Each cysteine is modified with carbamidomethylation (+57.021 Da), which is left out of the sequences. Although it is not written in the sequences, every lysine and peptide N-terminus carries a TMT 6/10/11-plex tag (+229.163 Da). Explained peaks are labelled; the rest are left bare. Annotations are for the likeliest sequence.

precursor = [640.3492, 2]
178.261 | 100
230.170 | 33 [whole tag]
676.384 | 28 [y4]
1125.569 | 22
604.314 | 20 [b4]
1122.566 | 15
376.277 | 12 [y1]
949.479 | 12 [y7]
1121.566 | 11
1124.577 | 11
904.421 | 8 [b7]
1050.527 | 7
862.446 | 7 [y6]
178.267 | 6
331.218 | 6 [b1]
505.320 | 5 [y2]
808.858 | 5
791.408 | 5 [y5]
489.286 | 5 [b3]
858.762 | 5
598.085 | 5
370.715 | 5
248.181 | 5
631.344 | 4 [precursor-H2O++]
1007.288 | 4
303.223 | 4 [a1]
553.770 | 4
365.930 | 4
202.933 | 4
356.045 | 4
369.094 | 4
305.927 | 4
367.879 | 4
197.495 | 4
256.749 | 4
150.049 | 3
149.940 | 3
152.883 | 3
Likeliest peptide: TSADGNEK (firm)
Mods: only the fixed ones
Elemental formula: C47[13C]8H92N12[15N]2O20
Error: +1.3 ppm
Explained intensity: 38%
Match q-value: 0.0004
Observed mass: 1278.684 Da
Order not fixed by the main ion series: G5-N6

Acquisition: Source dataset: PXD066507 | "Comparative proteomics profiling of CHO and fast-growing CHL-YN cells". The material is from Cricetulus griseus. The study compares the proteomes of antibody-producing Chinese hamster lung (CHL-YN) cells, antibody-producing CHO-K1 cells and Chinese hamster lung tissue. The aim is to find which features of the fast-growing CHL-YN host come from the tissue and which are unique to the cell line. Biological triplicates of each group were TMT10plex-labelled, pooled and fractionated into 24 fractions, so each run holds all groups. Experimental condition: tmt channels: CHO-K1-IgG cells, CHL-YN-IgG cells, lung tissue (triplicates); fraction: 23. Cleavage enzyme: trypsin. Measured on Orbitrap Fusion Lumos (HCD).